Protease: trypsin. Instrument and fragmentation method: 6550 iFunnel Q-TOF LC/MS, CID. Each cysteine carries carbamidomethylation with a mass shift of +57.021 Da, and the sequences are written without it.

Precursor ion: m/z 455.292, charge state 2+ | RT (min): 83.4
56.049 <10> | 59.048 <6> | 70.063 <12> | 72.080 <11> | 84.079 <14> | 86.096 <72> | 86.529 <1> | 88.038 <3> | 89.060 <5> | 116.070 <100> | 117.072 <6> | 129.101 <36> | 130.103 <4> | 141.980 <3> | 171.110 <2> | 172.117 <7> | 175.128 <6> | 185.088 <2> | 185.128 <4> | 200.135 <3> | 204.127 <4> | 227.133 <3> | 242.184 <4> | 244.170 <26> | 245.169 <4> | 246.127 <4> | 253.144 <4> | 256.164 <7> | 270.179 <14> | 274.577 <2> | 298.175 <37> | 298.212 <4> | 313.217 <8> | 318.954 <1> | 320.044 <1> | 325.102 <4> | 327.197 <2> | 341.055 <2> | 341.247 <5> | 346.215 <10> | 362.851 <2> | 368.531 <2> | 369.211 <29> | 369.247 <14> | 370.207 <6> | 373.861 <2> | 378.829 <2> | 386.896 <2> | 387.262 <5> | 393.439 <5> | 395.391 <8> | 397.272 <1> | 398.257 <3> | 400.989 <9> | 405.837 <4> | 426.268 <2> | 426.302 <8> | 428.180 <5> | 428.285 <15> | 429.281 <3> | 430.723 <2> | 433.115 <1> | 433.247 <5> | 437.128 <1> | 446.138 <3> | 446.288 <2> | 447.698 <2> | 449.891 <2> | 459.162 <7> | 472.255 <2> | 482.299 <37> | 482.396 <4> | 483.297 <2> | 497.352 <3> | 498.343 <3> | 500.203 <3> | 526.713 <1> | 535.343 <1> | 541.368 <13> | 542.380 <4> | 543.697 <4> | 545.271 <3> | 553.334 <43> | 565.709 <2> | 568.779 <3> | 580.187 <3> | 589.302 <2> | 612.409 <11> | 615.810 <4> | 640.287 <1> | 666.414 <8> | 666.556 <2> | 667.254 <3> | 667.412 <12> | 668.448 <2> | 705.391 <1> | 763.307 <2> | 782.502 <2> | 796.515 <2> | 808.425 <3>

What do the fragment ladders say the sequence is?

Precursor m/z 455.292 at 2+ works out to 908.569 Da neutral mass.

y-ion ladder, read starting at the C-terminus, from H2O plus a proton (19.018):
y1 116.070: +97.052 = P
y2 244.170: +128.100 = K
y4 428.285: +184.115 = a gap (could be A + L/I, in either order)
y5 541.368: +113.083 = L/I
y6 612.409: +71.041 = A
y8 782.502: +170.093 = a gap (could be A + V, or G + L/I, in either order)
Last y ion to MH+: 127.07 = V with the terminal +27.99

From a start of one proton (1.007), the b ions read from the N-terminal end:
b? 298.175: +297.168 = an unread stretch
b? 369.211: +71.036 = A
b? 482.299: +113.088 = L/I
b? 553.334: +71.035 = A
b? 666.414: +113.080 = L/I
Step from the last b ion to MH+ less water: 225.15 = a gap (could be K + P, in either order)

Partial sequence: (fo)-V(170.093 Da)ALALKP. Read L as L or I.

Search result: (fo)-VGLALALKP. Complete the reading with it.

170.093 = GL (calculated 170.106)
Whole peptide: calculated 908.570 Da, measured 908.569.

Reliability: 90%
Assigned peaks:
* 116.070 = y1 +P
* 244.170 = y2 +K
* 428.285 = y4 +AL
* 541.368 = y5 +L
* 612.409 = y6 +A
* 782.502 = y8 +GL
* 298.175 = b3 +(fo)-VGL
* 369.211 = b4 +A
* 482.299 = b5 +L
* 553.334 = b6 +A
* 666.414 = b7 +L
* 270.179 = a3
* 446.288 = parent-H2O++
* 185.128 = int LA
* 242.184 = int LK
* 256.164 = int ALA
* 298.212 = int LAL
* 369.247 = int LALA
* 426.302 = int LALK
* 70.063 = immonium P
* 72.080 = immonium V
* 86.096 = immonium L/I
* 117.072 = y1 13C